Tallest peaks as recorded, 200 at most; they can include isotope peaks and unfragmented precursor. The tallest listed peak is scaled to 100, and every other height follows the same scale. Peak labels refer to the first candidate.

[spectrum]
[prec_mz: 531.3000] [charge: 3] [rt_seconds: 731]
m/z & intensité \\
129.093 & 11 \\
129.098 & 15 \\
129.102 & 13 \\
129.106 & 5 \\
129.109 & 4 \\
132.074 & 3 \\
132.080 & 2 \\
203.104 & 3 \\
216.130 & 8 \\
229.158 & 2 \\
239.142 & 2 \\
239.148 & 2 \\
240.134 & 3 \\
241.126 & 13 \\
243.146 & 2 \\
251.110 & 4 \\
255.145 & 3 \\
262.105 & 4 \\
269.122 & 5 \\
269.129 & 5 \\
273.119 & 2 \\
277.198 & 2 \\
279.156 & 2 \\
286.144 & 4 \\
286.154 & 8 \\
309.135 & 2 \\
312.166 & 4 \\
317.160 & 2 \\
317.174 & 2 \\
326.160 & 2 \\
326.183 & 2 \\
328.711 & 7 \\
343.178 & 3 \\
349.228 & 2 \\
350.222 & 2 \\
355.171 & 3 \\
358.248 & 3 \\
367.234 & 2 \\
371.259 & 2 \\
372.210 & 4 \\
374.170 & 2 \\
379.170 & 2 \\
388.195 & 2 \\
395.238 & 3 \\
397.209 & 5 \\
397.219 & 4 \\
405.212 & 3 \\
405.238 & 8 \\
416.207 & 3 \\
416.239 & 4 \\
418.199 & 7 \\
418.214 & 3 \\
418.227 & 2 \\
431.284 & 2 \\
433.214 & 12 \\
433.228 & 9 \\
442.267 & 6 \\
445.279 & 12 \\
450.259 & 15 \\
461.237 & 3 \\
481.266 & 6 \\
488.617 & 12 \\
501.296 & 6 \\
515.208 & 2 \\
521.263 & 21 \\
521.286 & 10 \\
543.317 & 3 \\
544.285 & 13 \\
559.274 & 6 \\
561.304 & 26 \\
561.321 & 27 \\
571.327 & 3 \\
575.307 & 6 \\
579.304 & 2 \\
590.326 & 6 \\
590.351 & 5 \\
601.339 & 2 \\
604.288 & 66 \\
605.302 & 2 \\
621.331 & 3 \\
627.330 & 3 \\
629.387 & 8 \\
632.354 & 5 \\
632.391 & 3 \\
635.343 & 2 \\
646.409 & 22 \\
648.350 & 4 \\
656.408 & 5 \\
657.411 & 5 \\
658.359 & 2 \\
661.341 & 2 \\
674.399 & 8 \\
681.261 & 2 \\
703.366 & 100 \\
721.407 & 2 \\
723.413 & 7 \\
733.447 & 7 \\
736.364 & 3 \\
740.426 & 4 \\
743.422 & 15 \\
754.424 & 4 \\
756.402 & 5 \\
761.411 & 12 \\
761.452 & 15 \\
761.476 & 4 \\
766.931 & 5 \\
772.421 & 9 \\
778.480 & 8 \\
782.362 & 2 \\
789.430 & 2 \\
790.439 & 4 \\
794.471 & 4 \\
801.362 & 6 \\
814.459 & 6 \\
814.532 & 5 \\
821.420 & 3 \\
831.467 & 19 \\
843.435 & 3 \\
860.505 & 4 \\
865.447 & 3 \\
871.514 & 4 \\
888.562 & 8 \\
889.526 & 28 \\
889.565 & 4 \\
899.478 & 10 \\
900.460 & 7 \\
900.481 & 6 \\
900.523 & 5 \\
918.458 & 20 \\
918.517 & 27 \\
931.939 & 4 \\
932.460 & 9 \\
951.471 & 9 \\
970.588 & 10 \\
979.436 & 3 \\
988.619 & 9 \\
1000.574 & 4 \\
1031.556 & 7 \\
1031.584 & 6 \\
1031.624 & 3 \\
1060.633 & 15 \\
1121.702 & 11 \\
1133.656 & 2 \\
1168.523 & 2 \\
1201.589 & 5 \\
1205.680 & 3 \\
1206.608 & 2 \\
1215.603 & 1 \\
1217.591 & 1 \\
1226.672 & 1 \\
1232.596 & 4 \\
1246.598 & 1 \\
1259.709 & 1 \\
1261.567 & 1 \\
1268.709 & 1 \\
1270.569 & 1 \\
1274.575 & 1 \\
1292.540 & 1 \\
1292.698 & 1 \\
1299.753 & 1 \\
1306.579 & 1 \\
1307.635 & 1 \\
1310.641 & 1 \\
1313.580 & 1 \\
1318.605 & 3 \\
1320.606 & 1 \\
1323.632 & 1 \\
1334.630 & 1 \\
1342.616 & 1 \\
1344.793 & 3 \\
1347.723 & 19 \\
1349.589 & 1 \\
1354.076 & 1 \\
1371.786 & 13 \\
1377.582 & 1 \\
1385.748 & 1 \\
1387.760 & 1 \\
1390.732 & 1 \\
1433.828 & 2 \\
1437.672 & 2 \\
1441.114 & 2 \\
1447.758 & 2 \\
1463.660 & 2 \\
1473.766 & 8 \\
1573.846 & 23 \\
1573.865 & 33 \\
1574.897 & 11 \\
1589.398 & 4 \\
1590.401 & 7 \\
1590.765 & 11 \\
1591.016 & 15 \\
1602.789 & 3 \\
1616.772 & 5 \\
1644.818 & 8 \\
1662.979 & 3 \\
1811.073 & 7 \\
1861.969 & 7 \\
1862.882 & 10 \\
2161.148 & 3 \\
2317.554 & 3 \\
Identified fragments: 129.109 is a1, 262.105 is y2, 269.122 is b2-NH3, 286.154 is b2, 328.711 is b5-H2O(2+), 343.178 is y5-H2O(2+), 372.210 is b6-H2O(2+), 405.212 is int EFK, 405.238 is a3, 416.207 is b3-NH3, 416.239 is y6(2+), 418.199 is y3, 433.214 is b3, 445.279 is b7(2+), 543.317 is b4-H2O, 544.285 is b4-NH3, 561.321 is b4, 571.327 is y9-H2O(2+), 604.288 is y4, 605.302 is y4 iso1, 646.409 is a5, 656.408 is b5-H2O, 674.399 is b5, 703.366 is y5, 723.413 is b11(2+), 733.447 is a6, 743.422 is b6-H2O, 761.411 is b6, 831.467 is y6, 871.514 is b7-H2O, 889.526 is b7, 900.460 is y7-H2O, 918.458 is y7, 970.588 is b8-H2O, 988.619 is b8, 1031.556 is y8
Top candidate: REFKLSKVWRDQ
Match confidence: 99%
Not ruled out: none found
Mods: none
Elemental formula: C72H114N22O19
Mass error: +9.5 ppm
Intensity explained: 36%
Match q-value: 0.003
Protein match: Transferrin receptor protein 1 (TFRC, P02786)
Location: 174-185
Protein's organism: Homo sapiens
Measured neutral mass: 1590.878 Da
Stretches of unproven order: R1-E2

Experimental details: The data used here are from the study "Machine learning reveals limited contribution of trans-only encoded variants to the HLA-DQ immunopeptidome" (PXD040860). The sample is from Homo sapiens. Conditions of this sample: run type: fraction series; strain: IHW09075; material: HLA-homozygous B lymphoblastoid cells; medium: RPMI with 15% fetal bovine serum and sodium pyruvate; extract: HLA-DQ-bound peptides (SPVL3 antibody affinity eluate); fraction: RP-HPLC fraction 20. No protease digestion was performed before the peptides were measured. MS used: TripleTOF 5600.